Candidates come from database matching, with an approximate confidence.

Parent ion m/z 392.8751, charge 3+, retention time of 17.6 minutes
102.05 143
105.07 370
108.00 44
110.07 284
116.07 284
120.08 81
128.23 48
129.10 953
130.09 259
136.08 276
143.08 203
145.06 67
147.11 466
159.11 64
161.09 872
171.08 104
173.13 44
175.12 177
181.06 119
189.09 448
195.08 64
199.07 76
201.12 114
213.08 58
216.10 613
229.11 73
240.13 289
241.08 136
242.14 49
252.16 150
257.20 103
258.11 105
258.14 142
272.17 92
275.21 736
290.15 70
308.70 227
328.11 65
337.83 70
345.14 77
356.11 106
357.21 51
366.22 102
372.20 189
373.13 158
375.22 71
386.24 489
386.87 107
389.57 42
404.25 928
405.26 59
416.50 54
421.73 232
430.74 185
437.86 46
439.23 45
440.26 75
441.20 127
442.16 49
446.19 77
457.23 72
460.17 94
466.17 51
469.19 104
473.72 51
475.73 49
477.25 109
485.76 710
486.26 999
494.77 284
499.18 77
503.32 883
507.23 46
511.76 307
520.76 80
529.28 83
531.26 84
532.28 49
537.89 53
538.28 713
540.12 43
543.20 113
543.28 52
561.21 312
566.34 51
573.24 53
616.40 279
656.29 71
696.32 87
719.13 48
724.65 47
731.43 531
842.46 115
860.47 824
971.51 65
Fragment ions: 486.26 is y8-NH3++; 129.10 is y1-H2O+; 404.25 is y3+; 503.32 is y4+; 161.09 is a2+; 860.47 is y7+; 275.21 is y2+; 538.28 is y9++; 485.76 is y8-H2O++; 216.10 is SQ internal; 731.43 is y6+; 386.24 is y3-H2O+; 147.11 is y1+; 189.09 is b2+; 561.21 is b5+; 240.13 is EK-H2O internal; 494.77 is y8++; 616.40 is y5+; 130.09 is y1-NH3+; 421.73 is y7-H2O++; 308.70 is y5++; 430.74 is y7++; 373.13 is QED internal; 252.16 is y4++; 102.05 is immonium E; 258.14 is EK internal; 842.46 is y7-H2O+; 543.20 is b5-H2O+; 386.87 is precursor-H2O+++; 258.11 is QE internal; 171.08 is b2-H2O+; 257.20 is y2-H2O+; 366.22 is y6++; 460.17 is SQED internal; 529.28 is y9-H2O++; 345.14 is SQE internal; 457.23 is EDLV internal; 656.29 is b6-H2O+; 357.21 is y6-H2O++
Best match: TSQEDLVEKK
Est. probability: 0.99
Molecular formula: C49H85N13O20
Protein match: Complement factor I (CFI, P05156)
Position in protein: 23-32
Observed mass: 1175.603 Da
Order not fixed by the main ion series: none

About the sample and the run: Sample species: Homo sapiens. How were the ions fragmented? By HCD.